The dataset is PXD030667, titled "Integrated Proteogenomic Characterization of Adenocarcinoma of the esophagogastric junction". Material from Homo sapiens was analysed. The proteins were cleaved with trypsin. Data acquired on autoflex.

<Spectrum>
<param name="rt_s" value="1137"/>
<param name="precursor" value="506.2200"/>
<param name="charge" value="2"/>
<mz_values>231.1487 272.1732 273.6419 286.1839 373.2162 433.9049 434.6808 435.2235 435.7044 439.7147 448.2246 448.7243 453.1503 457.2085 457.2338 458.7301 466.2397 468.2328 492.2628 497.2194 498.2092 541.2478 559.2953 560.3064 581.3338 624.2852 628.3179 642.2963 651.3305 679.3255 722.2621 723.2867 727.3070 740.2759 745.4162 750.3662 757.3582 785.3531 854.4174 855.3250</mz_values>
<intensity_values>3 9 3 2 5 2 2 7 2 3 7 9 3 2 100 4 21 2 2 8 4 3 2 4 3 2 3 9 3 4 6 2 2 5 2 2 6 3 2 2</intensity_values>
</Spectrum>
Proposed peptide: RES(+79.97)WTPR (confidence 0.99)
PTMs: phosphorylation on S3
Chemical formula: C40H63N14O15P
Explained intensity: 60%
Backbone bonds with an ion: 4 of 6
Taxon: Homo sapiens
Neutral mass: 1010.425 Da
Order not fixed by the main ion series: E2-S3, P6-R7
Assignments:
y2: 272.1732
y3: 373.2162
b3: 453.1503
precursor-H3PO4^2: 457.2338
precursor-H2O^2: 497.2194
b4-H3PO4: 541.2478
y4: 559.2953
y5-H3PO4: 628.3179
b5-H3PO4: 642.2963
b5-H2O: 722.2621
b5: 740.2759
y6-H3PO4: 757.3582
y6: 855.3250